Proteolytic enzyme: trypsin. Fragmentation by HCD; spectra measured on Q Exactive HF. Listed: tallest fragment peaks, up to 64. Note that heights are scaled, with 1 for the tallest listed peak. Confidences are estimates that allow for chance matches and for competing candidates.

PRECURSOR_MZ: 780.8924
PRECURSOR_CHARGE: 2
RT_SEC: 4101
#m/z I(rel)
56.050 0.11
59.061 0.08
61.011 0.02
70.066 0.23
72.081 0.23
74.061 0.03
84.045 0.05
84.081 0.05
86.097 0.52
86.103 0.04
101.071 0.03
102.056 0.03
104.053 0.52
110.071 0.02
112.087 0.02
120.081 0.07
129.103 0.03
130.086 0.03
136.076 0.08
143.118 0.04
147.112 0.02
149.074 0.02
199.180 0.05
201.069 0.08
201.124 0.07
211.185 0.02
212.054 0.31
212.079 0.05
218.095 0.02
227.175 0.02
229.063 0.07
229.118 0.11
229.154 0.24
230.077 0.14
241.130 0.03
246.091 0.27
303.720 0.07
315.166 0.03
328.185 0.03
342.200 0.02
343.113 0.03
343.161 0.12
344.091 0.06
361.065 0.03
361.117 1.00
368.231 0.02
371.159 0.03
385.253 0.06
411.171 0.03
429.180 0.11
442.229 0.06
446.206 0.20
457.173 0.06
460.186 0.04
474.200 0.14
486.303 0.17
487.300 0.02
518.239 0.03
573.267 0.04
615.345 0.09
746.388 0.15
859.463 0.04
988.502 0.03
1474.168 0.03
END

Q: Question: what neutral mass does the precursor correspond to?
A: 1559.770 Da [(m/z − 1.00728) × 2].

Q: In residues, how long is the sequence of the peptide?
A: The peptide is 13 residues long.

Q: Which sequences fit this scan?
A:
- MNDIVEIMETRPL 99%

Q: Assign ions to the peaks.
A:
- 229.154: y2
- 385.253: y3
- 486.303: y4
- 615.345: y5
- 746.388: y6
- 859.463: y7
- 988.502: y8
- 246.091: b2
- 361.117: b3
- 474.200: b4
- 573.267: b5
- 368.231: y3-NH3
- 229.063: b2-NH3
- 344.091: b3-NH3
- 457.173: b4-NH3
- 218.095: a2
- 446.206: a4
- 201.124: int(DI-CO)
- 229.118: int(DI)
- 230.077: int(ND)
- 328.185: int(DIV)
- 342.200: int(IVE)
- 343.161: int(NDI)
- 442.229: int(NDIV)
- 518.239: int(METR)
- 70.066: Imm-P
- 72.081: Imm-V
- 74.061: Imm-T
- 84.045: Imm-E-H2O
- 86.097: Imm-L/I
- 102.056: Imm-E
- 104.053: Imm-M
- 112.087: Imm-R-NH3

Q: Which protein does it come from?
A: Small ribosomal subunit protein uS17 (rpsQ, A0A3F3HGP3), residues 58 to 70.

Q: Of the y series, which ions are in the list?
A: y2, y3, y4, y5, y6, y7 and y8.

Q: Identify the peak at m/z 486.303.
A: The ion at m/z 486.303 is y4, corresponding to the last 4 residues (TRPL), charge 1+.

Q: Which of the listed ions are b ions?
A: b2, b3, b4 and b5.